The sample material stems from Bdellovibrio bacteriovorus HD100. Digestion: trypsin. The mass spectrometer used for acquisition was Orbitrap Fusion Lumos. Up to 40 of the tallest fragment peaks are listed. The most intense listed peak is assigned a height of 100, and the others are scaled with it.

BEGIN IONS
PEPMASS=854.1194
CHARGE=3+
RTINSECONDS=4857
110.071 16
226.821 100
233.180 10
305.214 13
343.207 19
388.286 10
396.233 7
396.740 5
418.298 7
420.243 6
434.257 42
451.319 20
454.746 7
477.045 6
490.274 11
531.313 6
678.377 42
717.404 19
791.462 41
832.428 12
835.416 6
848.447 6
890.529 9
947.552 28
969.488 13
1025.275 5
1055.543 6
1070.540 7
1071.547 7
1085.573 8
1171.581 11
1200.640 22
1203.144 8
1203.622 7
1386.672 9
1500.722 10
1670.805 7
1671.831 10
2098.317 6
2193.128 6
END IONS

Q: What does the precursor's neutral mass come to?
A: That works out to 2559.336 Da: (m/z − 1.00728) × 3.

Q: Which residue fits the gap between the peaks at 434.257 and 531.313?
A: The residue mass of proline (P) is 97.053, which matches the gap of 97.056.

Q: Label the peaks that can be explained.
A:
110.071,H immonium
305.214,cleaved tag
343.207,y3
434.257,b1
490.274,y4
531.313,b2
678.377,b3
717.404,y6
791.462,b4
832.428,y7
848.447,precursor-NH3 3+
890.529,b5
947.552,b6
969.488,y8
1055.543,y19-NH3 2+
1070.540,y9
1071.547,y9 isotope
1171.581,y10
1386.672,y12
1500.722,y13
1670.805,y15

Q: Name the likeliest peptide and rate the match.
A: (tmtpro)-EPFLVGINTNTTHDNLFPAR
Certainty: confident, 99%

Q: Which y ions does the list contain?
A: y3, y4, y6, y7, y8, y9, y10, y12, y13 and y15.

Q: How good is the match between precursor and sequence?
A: The calculated m/z equals 854.1208; accordingly, the error equals -1.7 ppm.

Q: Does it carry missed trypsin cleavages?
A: Missed cleavages: none.

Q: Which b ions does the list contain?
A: b1, b2, b3, b4, b5 and b6.